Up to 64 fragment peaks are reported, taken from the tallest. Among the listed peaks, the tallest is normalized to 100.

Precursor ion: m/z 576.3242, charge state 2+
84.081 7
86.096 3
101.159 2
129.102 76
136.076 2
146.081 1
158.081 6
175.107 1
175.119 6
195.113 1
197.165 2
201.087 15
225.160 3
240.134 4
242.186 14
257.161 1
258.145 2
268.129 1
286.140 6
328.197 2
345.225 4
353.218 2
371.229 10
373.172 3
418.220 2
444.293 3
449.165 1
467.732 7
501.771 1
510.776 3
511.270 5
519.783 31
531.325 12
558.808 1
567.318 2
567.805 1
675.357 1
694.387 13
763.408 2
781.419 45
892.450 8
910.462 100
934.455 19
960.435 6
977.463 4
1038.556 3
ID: LKESYSVAVR, almost certain, 99%
Modifications: none
Theoretical neutral mass: 1150.6346 Da
Precursor error: -0.7 ppm
Bonds covered: 8 of 9
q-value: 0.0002
Neutral mass: 1150.634 Da
Ions assigned:
910.462  y8
781.419  y7
519.783  y9²⁺
242.186  b2
694.387  y6
531.325  y5
371.229  b3
892.450  y8-H2O
84.081  immonium K-NH3
175.119  y1
511.270  y9-NH3²⁺
240.134  int KE-H2O
345.225  y3
1038.556  y9
86.096  immonium L/I
444.293  y4
510.776  y9-H2O²⁺
225.160  b2-NH3
258.145  int KE
353.218  b3-H2O
136.076  immonium Y
567.318  p-H2O²⁺
763.408  y7-H2O
328.197  y3-NH3
257.161  y2-NH3

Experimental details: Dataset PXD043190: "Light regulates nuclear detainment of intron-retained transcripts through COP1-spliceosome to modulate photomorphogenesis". Source organism: Arabidopsis thaliana. Sample conditions: genotype: DCS3 overexpression (HA tag); treatment: immunoprecipitation bait DCS3 (HA tag). Peptides were generated by digestion with trypsin. Fragmentation was carried out by HCD, with Orbitrap Fusion as the instrument.